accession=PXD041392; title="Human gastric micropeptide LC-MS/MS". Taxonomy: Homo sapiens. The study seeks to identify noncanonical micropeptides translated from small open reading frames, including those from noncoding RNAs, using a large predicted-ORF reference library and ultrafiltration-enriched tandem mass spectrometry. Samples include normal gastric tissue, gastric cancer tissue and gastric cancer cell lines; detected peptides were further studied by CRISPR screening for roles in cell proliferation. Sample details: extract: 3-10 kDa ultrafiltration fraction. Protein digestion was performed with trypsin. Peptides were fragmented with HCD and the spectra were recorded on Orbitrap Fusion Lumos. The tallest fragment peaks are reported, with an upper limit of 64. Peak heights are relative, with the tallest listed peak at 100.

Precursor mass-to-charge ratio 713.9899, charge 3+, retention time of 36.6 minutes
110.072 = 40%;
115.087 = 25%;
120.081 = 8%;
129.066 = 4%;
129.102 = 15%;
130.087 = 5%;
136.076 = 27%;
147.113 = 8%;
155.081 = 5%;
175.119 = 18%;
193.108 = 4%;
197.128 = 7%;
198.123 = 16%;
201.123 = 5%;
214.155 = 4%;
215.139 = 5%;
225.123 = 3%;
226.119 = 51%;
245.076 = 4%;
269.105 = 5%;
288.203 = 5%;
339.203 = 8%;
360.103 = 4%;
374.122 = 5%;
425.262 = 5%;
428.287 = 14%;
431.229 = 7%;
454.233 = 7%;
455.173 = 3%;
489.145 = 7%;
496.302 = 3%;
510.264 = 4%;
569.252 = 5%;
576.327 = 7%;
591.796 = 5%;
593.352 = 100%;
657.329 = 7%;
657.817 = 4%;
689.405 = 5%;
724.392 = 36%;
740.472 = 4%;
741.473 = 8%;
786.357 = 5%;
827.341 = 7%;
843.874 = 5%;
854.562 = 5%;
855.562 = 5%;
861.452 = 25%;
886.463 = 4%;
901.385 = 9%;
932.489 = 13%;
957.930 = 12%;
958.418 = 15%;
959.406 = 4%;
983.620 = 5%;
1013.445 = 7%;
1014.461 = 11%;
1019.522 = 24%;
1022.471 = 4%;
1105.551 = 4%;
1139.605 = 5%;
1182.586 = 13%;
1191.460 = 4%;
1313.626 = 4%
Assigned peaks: 593.352 -> y5, 226.119 -> b2, 110.072 -> imm(H), 724.392 -> y6, 136.076 -> imm(Y), 861.452 -> y7, 1019.522 -> y9, 175.119 -> y1, 198.123 -> a2, 932.489 -> y8, 1182.586 -> y10, 957.930 -> y16++, 901.385 -> y15++, 339.203 -> b3, 454.233 -> b4, 489.145 -> internal DDEE, 827.341 -> b7, 1013.445 -> y17-NH3++, 576.327 -> y5-NH3, 431.229 -> y7++, 374.122 -> internal DEE, 843.874 -> y14++, 569.252 -> b5, 269.105 -> internal HM, 786.357 -> y13++, 288.203 -> y2, 591.796 -> y10++, 425.262 -> y3, 1313.626 -> y11, 245.076 -> internal DE, 1191.460 -> b10-NH3, 510.264 -> y9++, 360.103 -> internal DDE, 496.302 -> y4
Call: PQLDDEEMYSAHMPAHLR
Chance of being right: 99%
Modifications: none | Elemental formula: C91H138N26O30S2 | Monoisotopic mass: 2138.9514 Da | Precursor error: -1.6 ppm | Share of listed intensity explained: 71% | Bond coverage: 15 of 17 | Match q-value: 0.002 | Source protein: Marginal zone B- and B1-cell-specific protein (MZB1, Q8WU39) | Location: 32-49 | Protein's organism: Homo sapiens | Observed mass: 2138.948 Da | Cleavage: one end was not made by the enzyme | Order not shown by the fragments: P1-Q2